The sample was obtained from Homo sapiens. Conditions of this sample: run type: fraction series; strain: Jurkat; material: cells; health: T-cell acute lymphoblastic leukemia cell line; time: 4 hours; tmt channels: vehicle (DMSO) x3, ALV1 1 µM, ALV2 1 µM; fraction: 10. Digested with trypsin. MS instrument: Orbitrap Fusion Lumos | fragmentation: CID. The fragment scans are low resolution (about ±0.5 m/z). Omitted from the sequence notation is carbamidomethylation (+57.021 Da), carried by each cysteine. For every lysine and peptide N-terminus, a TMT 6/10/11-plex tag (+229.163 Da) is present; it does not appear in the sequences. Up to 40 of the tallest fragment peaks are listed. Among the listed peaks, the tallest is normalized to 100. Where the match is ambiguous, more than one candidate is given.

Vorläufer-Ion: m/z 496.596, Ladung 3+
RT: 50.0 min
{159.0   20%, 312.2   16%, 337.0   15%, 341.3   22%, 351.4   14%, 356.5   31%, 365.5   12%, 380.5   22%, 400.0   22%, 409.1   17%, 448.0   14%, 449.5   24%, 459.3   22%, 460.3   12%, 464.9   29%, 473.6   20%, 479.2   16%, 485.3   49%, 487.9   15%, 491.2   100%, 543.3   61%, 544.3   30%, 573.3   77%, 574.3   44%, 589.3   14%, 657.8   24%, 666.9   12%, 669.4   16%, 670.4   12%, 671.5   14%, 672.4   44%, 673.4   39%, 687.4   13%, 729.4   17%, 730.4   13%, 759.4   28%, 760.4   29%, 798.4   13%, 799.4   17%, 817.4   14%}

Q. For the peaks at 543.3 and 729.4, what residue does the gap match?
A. The interval measures 186.1 and matches tryptophan (W), residue mass 186.1.

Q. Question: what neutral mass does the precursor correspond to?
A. 1486.766 Da [(m/z − 1.00728) × 3].

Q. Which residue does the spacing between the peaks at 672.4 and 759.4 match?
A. It works out to 87.0, which fits serine (S) (residue mass 87.0).

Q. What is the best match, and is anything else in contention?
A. AGANWSVNFHR
Reliability: near certain, 99%

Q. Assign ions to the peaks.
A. immonium W 159.0, y2 312.2, y5++ 337.0, b5-H2O++ 356.5, b5++ 365.5, y6++ 380.5, b6-H2O++ 400.0, b6++ 409.1, b7-H2O++ 449.5, y3 459.3, b4 543.3, b4 iso1 544.3, y4 573.3, y5 672.4, b5 729.4, y6 759.4, b6-H2O 798.4

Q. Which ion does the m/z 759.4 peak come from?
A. What appears at m/z 759.4 is y6, namely the last 6 residues (SVNFHR), charge 1+.

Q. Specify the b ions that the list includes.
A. b4, b5 and b6.